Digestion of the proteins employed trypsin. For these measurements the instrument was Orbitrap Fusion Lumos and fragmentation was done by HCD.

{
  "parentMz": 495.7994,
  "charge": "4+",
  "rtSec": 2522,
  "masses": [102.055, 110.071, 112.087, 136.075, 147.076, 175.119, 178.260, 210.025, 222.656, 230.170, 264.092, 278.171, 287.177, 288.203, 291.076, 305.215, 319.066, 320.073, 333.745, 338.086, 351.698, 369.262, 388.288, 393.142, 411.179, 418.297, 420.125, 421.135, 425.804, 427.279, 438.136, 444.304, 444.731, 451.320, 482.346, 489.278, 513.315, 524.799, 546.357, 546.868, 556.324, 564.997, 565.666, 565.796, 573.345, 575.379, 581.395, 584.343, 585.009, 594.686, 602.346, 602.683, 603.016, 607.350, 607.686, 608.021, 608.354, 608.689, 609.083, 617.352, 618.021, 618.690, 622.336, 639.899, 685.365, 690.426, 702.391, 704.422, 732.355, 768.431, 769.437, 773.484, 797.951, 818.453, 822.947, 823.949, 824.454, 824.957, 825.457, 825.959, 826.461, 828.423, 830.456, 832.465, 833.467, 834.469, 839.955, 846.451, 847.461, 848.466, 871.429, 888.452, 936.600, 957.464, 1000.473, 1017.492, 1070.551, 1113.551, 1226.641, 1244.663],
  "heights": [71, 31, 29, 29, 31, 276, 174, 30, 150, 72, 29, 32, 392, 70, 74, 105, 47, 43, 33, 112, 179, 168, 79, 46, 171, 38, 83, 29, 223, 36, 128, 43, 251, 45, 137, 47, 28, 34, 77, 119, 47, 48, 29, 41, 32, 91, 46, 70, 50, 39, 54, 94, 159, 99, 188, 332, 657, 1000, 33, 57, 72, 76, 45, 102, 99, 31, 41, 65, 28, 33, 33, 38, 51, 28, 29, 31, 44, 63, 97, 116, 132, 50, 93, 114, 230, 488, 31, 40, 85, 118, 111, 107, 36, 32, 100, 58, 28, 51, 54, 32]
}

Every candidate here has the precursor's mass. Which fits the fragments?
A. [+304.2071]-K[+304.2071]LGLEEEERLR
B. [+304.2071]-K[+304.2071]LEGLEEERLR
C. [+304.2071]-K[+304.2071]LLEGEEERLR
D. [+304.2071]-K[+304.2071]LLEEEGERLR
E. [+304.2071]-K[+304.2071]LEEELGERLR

[+304.2071]-K[+304.2071]LLEGEEERLR, labeled C. Count the b and y ions that match: 17 for A, 17 for B, 21 for C, 18 for D and 13 for E.

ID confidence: 0.99
Labelled peaks: y(4)²⁺ (287.177), y(1) (175.119), y(7)²⁺ (444.731), b(2)²⁺ (425.804), y(5)²⁺ (351.698), b(1)²⁺ (369.262), y(3)²⁺ (222.656), b(3)²⁺ (482.346), b(4)²⁺ (546.868), y(7)-NH3 (871.429), y(7) (888.452), whole tag (305.215), b(6)²⁺ (639.899), y(8)-NH3 (1000.473), y(5)-NH3 (685.365), b(5)²⁺ (575.379), imm. E (102.055), y(2) (288.203), b(7)²⁺ (704.422), y(8) (1017.492), y(10)-NH3 (1226.641), y(9)-NH3 (1113.551), b(9)³⁺ (564.997), y(4)-NH3 (556.324), y(10)²⁺ (622.336), y(3) (444.304), y(9)²⁺ (565.796), y(5) (702.391), y(3)-NH3 (427.279), y(4) (573.345), y(4)-H2O²⁺ (278.171), imm. R-NH3 (112.087)